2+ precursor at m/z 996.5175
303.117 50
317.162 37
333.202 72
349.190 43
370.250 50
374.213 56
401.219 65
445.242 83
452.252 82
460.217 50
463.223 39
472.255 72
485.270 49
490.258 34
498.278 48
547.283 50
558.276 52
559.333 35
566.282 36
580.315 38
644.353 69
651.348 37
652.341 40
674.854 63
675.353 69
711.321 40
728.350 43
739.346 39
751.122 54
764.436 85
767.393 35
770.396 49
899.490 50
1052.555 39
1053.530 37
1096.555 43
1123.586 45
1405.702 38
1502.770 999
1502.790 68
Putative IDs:
* LFASAPGPQEMVLAQSFAK - 90%
Modifications: none; Chemical formula: C91H142N22O26S; Precursor error: +0.9 ppm; Intensity explained: 57%; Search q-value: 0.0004; Source protein: Aspartate aminotransferase (CHLRE_09g387726v5, A8J129); Protein's organism: Chlamydomonas reinhardtii
Ion assignments:
ion	m/z
b4-H2O	401.219
y4	452.252
b5-H2O	472.255
b5	490.258
y5	580.315
b7	644.353
y6	651.348
y12++	674.854
y12++ 13C	675.353
y7	764.436
y10	1123.586
y13	1405.702
y14	1502.770

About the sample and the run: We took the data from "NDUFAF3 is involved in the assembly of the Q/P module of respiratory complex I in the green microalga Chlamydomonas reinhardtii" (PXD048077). Sample species: Chlamydomonas reinhardtii. The sample: material: purified mitochondria; extract: immunoprecipitation eluate. The protein sample was treated with trypsin for digestion. For these measurements the instrument was Q Exactive.